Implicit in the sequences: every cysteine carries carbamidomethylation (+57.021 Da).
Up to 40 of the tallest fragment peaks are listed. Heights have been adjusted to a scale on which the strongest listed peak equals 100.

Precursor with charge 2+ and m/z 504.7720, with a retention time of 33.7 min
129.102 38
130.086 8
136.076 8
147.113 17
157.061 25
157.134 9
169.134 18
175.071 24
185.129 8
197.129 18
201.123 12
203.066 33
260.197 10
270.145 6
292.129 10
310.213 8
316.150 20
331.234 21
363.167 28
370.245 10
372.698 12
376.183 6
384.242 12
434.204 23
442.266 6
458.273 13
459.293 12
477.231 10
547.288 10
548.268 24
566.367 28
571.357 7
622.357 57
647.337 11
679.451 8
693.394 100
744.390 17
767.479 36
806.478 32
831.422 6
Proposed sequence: SDIAYQALK
Reliability: confident, 99%
Mods: none; Calculated monoisotopic mass: 1007.5288 Da; Precursor error: +0.7 ppm; Share of listed intensity explained: 61%; Bonds covered: 7 of 8; Species: Sulfurospirillum multivorans; Observed mass: 1007.529 Da
Matched peaks: [(129.102, "y1-H2O"), (130.086, "y1-NH3"), (136.076, "immonium Y"), (147.113, "y1"), (157.134, "IA-CO internal"), (175.071, "a2"), (185.129, "IA internal"), (203.066, "b2"), (260.197, "y2"), (292.129, "YQ internal"), (316.150, "b3"), (331.234, "y3"), (363.167, "AYQ internal"), (434.204, "AYQA internal"), (442.266, "y4-NH3"), (459.293, "y4"), (622.357, "y5"), (693.394, "y6"), (806.478, "y7")]

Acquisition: Organisms in this study: Sulfurospirillum multivorans and Sulfurospirillum cavolei NBRC 109482. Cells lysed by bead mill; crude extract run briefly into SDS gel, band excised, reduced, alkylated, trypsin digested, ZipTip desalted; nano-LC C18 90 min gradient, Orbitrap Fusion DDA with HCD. Experimental condition: material: cells; extract: crude extract, short SDS gel cleanup. Digestion protease: trypsin. For these measurements the instrument was Orbitrap Fusion and fragmentation was done by HCD.